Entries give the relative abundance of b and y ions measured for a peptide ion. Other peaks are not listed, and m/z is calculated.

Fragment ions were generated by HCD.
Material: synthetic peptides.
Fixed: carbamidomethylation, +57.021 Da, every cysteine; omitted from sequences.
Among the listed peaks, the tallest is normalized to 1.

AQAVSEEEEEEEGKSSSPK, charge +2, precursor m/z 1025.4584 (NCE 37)
{147.11, 0.04} y1,
{200.10, 0.88} b2,
{244.17, 0.21} y2,
{271.14, 1.00} b3,
{331.20, 0.06} y3,
{370.21, 0.05} b4,
{418.23, 0.04} y4,
{505.26, 0.16} y5,
{633.36, 0.06} y6,
{690.38, 0.23} y7,
{819.42, 0.09} y8,
{948.46, 0.13} y9,
{1077.51, 0.11} y10,
{1206.55, 0.14} y11,
{1335.59, 0.09} y12,
{1464.63, 0.10} y13,
{1593.68, 0.04} y14,
{1680.71, 0.16} y15

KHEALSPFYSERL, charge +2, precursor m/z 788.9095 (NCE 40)
{132.10, 0.02} y1,
{266.16, 0.72} b2,
{288.20, 0.64} y2,
{382.21, 0.05} b7++,
{395.20, 0.21} b3,
{417.25, 0.15} y3,
{456.23, 0.01} y7++,
{466.24, 0.11} b4,
{504.28, 0.21} y4,
{579.32, 0.09} b5,
{667.34, 0.16} y5,
{723.36, 0.01} b12++,
{724.86, 0.07} y12++,
{814.41, 0.09} y6,
{911.46, 0.94} y7,
{998.49, 1.00} y8,
{1111.58, 0.48} y9,
{1182.62, 0.92} y10,
{1311.66, 0.77} y11,
{1448.72, 0.02} y12

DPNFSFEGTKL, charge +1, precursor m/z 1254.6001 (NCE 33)
{213.09, 0.15} b2,
{260.20, 0.25} y2,
{327.13, 0.42} b3,
{361.24, 0.08} y3,
{418.27, 0.28} y4,
{474.20, 0.46} b4,
{547.31, 0.31} y5,
{561.23, 0.37} b5,
{694.38, 0.36} y6,
{708.30, 0.16} b6,
{781.41, 0.38} y7,
{837.34, 0.30} b7,
{894.36, 0.13} b8,
{928.48, 0.22} y8,
{995.41, 0.10} b9,
{1042.52, 0.11} y9,
{1123.51, 0.05} b10,
{1139.57, 1.00} y10

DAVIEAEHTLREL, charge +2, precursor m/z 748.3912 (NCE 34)
{132.10, 0.02} y1,
{187.07, 0.68} b2,
{286.14, 1.00} b3,
{384.72, 0.09} y6++,
{399.22, 0.14} b4,
{417.25, 0.13} y3,
{449.24, 0.02} y7++,
{483.73, 0.02} b9++,
{484.76, 0.11} y8++,
{528.27, 0.06} b5,
{530.33, 0.12} y4,
{540.27, 0.13} b10++,
{549.28, 0.19} y9++,
{599.30, 0.04} b6,
{605.82, 0.24} y10++,
{618.32, 0.04} b11++,
{631.38, 0.27} y5,
{655.36, 0.12} y11++,
{682.84, 0.02} b12++,
{690.88, 0.02} y12++,
{728.35, 0.02} b7,
{768.44, 0.49} y6,
{865.41, 0.02} b8,
{897.48, 0.29} y7,
{966.45, 0.04} b9,
{968.52, 0.56} y8,
{1079.54, 0.14} b10,
{1097.56, 0.78} y9,
{1210.64, 0.42} y10,
{1309.71, 0.03} y11

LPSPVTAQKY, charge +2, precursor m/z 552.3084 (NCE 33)
{182.08, 0.17} y1,
{211.14, 0.46} b2,
{298.18, 0.40} b3,
{310.18, 0.43} y2,
{355.20, 0.02} y6++,
{403.72, 0.91} y7++,
{438.23, 0.40} y3,
{447.24, 0.21} y8++,
{494.30, 0.08} b5,
{495.77, 0.95} y9++,
{509.27, 0.18} y4,
{595.34, 0.04} b6,
{610.32, 0.55} y5,
{666.38, 0.07} b7,
{709.39, 0.15} y6,
{794.44, 0.12} b8,
{806.44, 1.00} y7,
{893.47, 0.63} y8,
{922.54, 0.02} b9,
{990.53, 0.25} y9